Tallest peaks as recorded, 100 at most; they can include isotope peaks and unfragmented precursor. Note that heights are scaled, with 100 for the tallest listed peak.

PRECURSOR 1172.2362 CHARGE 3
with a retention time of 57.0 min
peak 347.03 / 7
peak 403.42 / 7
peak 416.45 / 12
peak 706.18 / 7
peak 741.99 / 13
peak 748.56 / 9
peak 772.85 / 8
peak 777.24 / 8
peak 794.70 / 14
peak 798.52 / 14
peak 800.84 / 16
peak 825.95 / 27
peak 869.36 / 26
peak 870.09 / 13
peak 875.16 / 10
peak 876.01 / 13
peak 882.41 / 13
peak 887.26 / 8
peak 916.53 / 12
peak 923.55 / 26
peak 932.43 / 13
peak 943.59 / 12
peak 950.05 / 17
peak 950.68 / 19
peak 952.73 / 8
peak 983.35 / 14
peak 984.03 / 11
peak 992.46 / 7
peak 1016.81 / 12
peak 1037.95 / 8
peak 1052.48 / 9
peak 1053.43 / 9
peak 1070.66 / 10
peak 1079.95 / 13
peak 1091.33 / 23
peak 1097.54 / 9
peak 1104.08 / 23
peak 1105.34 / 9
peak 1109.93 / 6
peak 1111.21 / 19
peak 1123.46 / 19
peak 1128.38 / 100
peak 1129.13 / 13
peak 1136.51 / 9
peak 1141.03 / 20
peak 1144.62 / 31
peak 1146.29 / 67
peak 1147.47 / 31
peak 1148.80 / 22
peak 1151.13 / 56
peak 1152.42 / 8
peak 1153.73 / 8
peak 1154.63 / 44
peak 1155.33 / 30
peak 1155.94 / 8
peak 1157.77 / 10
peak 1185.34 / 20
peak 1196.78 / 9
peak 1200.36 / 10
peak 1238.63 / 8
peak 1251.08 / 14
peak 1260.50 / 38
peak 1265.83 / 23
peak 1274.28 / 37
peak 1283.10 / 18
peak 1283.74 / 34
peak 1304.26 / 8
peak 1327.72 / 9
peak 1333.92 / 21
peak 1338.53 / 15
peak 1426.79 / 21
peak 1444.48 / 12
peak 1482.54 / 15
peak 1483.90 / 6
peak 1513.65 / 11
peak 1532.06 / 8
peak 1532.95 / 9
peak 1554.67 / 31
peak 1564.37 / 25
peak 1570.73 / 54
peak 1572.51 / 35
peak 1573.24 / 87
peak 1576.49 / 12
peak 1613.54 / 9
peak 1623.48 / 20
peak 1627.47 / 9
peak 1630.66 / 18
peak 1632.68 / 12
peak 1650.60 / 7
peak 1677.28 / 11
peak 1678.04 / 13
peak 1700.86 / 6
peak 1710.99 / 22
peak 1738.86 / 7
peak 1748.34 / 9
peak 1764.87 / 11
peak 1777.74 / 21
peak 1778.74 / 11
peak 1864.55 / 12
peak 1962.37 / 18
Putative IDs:
1. SVPSPGPLNTPVNPSSVM[Oxidation]SPAGSSQAEEQQYLDK | 99%
Modifications: oxidation on M18
Formula: C149H236N40O56S
Calculated mass: 3513.6570 Da
Explained intensity: 41%
Protein match: Mediator of RNA polymerase II transcription subunit 15 (MED15, Q96RN5)
Position in protein: 502-535
Neutral mass: 3513.687 Da
Specificity: one end was not made by the enzyme
Residues whose order the peaks leave open: S1-S4, P5-N9, P11-V12, P14-S15, P20-A21, G22-S23, S24-Q25, E27-Y31, D33-K34
Identified fragments: 1052.48 -> y8, 1123.46 -> y9, 1338.53 -> y11, 1482.54 -> y13, 741.99 -> y13^2, 1650.60 -> y15, 825.95 -> y15^2, 869.36 -> y16^2, 992.46 -> y18^2, 1128.38 -> y21^2, 1185.34 -> y22^2, 1283.10 -> y24^2, 1333.92 -> y25^2, 1573.24 -> y30^2, 1146.29 -> b12, 1260.50 -> b13, 1444.48 -> b15, 1630.66 -> b17, 1777.74 -> b18, 1016.81 -> b21^2, 1196.78 -> b25^2, 1570.73 -> b31^2, 1627.47 -> b32^2, 1105.34 -> y9-H2O, 1632.68 -> y15-H2O, 932.43 -> b10-H2O, 1513.65 -> b16-H2O, 777.24 -> y6-NH3 or y14^2, 1079.95 -> b23-H2O^2 or y20^2, 1147.47 -> b12 isotope, 1778.74 -> b18 isotope

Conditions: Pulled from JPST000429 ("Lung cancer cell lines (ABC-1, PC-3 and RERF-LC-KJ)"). The biological source of the sample is Homo sapiens. The sample: strain: RERF-LC-KJ; material: cells; health: lung adenocarcinoma. Protein cleavage by trypsin. Acquired on LTQ Orbitrap with CID. Fragments were measured at unit resolution, so match them within 0.5 m/z.